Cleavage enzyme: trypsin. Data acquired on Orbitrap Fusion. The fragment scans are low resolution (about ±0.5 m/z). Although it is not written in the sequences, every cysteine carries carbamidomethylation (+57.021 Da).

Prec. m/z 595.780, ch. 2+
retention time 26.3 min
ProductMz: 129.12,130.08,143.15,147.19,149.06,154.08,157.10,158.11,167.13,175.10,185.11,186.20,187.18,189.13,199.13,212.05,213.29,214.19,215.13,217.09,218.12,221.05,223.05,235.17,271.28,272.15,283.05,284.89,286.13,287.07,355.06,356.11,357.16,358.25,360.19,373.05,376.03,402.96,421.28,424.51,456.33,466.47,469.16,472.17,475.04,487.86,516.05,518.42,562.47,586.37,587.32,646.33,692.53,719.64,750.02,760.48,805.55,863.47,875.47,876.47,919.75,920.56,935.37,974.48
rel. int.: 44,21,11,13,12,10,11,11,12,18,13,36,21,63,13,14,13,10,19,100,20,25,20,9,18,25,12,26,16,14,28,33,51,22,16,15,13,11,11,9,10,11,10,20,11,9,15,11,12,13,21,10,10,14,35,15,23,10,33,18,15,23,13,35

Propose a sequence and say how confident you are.
SEVDADDVAAAK
Estimated probability: 99%

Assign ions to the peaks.
129.12: y1-H2O; 147.19: y1; 189.13: a2; 199.13: b2-H2O; 217.09: b2; 271.28: y3-H2O; 272.15: y3-NH3; 360.19: y4; 487.86: y10^2; 760.48: y8; 875.47: y9; 876.47: y9 iso1; 974.48: y10

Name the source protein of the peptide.
Acyl-coenzyme A thioesterase THEM4 (MSMEG_3571, A0QY86), residues 39 to 50; number of other genes with the same peptide: 1.

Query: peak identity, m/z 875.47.
m/z 875.47: y9, the last 9 residues (DADDVAAAK), charge 1+.